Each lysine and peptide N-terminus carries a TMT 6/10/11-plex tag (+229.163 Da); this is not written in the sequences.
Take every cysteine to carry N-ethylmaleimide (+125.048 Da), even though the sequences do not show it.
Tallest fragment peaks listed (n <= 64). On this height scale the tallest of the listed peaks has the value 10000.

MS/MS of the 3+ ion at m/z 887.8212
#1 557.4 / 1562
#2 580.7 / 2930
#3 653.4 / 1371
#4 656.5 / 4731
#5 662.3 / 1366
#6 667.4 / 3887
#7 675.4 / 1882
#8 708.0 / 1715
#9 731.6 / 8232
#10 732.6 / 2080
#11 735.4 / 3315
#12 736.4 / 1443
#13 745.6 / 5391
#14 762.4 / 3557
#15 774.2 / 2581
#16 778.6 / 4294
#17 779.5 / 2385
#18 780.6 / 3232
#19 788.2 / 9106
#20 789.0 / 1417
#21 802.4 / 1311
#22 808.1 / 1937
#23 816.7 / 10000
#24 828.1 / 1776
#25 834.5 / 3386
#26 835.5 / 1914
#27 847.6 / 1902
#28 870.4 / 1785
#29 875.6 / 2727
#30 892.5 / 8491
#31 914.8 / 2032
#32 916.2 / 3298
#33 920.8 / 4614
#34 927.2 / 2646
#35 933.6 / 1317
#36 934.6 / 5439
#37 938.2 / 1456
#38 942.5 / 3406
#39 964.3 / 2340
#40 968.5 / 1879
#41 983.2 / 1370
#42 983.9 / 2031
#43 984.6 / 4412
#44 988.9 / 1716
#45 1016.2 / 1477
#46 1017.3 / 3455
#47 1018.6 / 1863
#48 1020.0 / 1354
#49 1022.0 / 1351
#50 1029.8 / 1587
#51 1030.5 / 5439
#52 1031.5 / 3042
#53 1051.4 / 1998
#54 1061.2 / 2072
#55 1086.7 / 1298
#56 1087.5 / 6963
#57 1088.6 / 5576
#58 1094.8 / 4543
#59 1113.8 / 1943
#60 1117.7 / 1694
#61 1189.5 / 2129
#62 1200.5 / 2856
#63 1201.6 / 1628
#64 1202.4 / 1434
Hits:
1) QLILVGDHCQLGPVVMCK - 99%
Modified residues: only the fixed ones
Intensity explained: 41%
Bonds covered: 9 of 17
Source protein: Regulator of nonsense transcripts 1 (Upf1, Q9EPU0)
Ions assigned:
| m/z | ion |
|---|---|
| 735.4 | y3 |
| 834.5 | y4 |
| 1030.5 | y6 |
| 1087.5 | y7 |
| 1200.5 | y8 |
| 847.6 | y11^2+ |
| 983.2 | y14^2+ |
| 968.5 | b7 |
| 667.4 | b9^2+ |
| 731.6 | b10^2+ |
| 788.2 | b11^2+ |
| 816.7 | b12^2+ |
| 914.8 | b14^2+ |
| 964.3 | b15^2+ |
| 1029.8 | b16^2+ |
| 933.6 | y5 or y13^2+ |
| 736.4 | y3 isotope |
| 835.5 | y4 isotope |
| 1031.5 | y6 isotope |
| 1088.6 | y7 isotope |
| 1201.6 | y8 isotope |

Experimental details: Sample from Mus musculus. enzyme=trypsin. Measured on LTQ Orbitrap Velos (CID). The fragment scans are low resolution (about ±0.5 m/z).